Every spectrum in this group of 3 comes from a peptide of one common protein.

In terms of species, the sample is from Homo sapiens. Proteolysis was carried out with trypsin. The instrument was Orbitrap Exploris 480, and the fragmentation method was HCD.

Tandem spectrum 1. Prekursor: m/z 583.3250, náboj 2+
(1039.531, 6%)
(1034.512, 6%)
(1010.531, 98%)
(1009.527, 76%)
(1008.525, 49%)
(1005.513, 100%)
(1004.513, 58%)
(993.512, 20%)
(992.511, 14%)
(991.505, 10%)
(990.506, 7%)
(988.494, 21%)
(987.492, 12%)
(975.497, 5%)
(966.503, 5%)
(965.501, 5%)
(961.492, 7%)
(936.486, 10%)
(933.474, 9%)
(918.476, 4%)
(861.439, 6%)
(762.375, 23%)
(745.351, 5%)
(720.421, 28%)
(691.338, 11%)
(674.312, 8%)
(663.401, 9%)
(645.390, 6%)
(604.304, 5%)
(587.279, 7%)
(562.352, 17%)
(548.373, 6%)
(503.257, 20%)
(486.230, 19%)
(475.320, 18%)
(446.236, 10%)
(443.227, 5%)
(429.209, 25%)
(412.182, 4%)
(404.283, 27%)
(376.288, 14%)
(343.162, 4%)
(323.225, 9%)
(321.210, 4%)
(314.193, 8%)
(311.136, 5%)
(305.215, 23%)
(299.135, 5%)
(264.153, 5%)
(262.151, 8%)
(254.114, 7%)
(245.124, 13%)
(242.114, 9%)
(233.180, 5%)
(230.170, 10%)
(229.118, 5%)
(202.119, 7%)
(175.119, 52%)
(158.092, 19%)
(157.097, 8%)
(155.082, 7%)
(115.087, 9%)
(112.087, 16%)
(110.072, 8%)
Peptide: (tmtpro)-VASTGPSSR (99%)
Annotation: R-NH3 immonium at 112.087 | y1-NH3 at 158.092 | y1 at 175.119 | int. GPS at 242.114 | y2-NH3 at 245.124 | y2 at 262.151 | tag ion at 305.215 | int. STGP at 343.162 | a1 at 376.288 | b1 at 404.283 | y4-NH3 at 429.209 | y4 at 446.236 | b2 at 475.320 | y5-NH3 at 486.230 | y5 at 503.257 | b3 at 562.352 | y6-NH3 at 587.279 | y6 at 604.304 | b4-H2O at 645.390 | b4 at 663.401 | y7-NH3 at 674.312 | y7 at 691.338 | b5 at 720.421 | y8-NH3 at 745.351 | y8 at 762.375

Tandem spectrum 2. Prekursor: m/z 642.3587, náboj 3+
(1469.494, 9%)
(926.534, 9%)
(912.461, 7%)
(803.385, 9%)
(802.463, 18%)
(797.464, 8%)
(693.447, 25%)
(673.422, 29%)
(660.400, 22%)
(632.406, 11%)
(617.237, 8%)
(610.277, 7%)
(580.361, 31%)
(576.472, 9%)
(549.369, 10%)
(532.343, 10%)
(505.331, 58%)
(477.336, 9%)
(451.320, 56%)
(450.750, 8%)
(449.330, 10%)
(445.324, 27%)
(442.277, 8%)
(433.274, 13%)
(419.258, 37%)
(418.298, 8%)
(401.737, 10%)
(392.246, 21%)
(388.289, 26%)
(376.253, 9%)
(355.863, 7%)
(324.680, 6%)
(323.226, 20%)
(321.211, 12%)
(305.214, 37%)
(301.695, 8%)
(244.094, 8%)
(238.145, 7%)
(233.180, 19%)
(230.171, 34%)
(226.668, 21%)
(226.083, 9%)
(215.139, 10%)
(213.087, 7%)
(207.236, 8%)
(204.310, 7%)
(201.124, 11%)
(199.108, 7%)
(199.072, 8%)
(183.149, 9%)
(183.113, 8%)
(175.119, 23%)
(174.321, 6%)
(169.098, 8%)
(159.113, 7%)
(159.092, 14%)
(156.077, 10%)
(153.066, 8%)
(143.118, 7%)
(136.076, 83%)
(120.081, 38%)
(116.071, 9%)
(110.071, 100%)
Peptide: (tmtpro)-SLPAEEDSVLEK(tmtpro) (99%)
Annotation: tag ion at 305.214 | b1 at 392.246 | y1 at 451.320 | a2 at 477.336 | b2 at 505.331 | y2 at 580.361 | b4 at 673.422 | y3 at 693.447 | b5 at 802.463

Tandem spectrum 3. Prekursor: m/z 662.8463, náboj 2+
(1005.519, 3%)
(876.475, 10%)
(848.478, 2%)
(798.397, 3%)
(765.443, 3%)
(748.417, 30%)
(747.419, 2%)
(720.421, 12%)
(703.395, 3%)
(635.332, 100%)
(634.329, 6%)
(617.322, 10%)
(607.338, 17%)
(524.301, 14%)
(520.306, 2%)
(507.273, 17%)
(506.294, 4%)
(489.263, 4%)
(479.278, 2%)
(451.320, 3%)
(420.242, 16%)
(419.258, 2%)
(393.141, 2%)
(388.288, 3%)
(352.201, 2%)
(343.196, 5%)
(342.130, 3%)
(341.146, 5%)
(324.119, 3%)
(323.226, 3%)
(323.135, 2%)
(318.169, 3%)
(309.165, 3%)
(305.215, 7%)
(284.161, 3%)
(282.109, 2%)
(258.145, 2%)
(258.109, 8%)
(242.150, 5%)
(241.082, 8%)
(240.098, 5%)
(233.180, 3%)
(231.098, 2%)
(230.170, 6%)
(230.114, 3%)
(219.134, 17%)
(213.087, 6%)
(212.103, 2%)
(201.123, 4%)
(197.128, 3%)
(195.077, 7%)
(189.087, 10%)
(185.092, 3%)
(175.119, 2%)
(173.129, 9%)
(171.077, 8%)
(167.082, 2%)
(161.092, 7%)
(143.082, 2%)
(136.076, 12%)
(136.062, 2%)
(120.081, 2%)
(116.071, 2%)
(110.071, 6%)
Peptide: (tmtpro)-DSQIQETSI (99%)
Annotation: int. TS-CO at 161.092 | int. TS-H2O at 171.077 | int. TS at 189.087 | y2-H2O at 201.123 | int. ET-H2O at 213.087 | y2 at 219.134 | int. QE-CO at 230.114 | int. ET at 231.098 | int. QE-H2O at 240.098 | int. QI at 242.150 | int. QE at 258.109 | tag ion at 305.215 | b1 at 420.242 | a2 at 479.278 | b2-H2O at 489.263 | b2 at 507.273 | a3 at 607.338 | b3-H2O at 617.322 | b3 at 635.332 | a4 at 720.421 | b4 at 748.417 | a5 at 848.478 | b5 at 876.475 | b6 at 1005.519

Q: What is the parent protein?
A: Microtubule-associated protein 4 (MAP4, P27816).

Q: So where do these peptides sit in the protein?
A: SLPAEEDSVLEK (636-647), VASTGPSSR (816-824), DSQIQETSI (1144-1152).

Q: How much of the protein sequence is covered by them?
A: Coverage = 30/1152 residues = 3%.